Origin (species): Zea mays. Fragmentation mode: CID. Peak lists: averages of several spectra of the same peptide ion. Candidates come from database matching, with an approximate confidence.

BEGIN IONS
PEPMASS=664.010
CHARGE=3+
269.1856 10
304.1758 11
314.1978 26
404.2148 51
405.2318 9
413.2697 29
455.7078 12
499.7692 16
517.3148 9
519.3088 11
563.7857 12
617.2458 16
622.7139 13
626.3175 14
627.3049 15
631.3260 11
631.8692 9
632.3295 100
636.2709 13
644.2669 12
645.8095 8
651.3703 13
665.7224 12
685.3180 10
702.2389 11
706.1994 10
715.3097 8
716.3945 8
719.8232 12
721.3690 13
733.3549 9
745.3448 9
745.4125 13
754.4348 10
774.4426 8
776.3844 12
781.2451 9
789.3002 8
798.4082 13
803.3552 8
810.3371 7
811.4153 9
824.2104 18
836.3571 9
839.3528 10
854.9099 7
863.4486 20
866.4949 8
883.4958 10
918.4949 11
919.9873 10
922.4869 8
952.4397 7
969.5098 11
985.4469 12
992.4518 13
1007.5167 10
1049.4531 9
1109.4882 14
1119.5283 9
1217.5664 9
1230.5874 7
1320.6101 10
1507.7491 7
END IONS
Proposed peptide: SIIVIEDIDC[Carbamidomethyl]SLDLTGAR
Conf.: 0.90
Other candidates: nothing close
Elemental formula: C84H144N22O31S
Theoretical neutral mass: 1989.0089 Da
Order taken from the database: S1-I3, I5-I8, C10-S11, T15-R18
Interpreted peaks: 314.1978 = b3 | 404.2148 = y4 | 413.2697 = b4 | 517.3148 = y5 | 632.3295 = y6 | 745.4125 = y7 | 883.4958 = b8 | 992.4518 = y9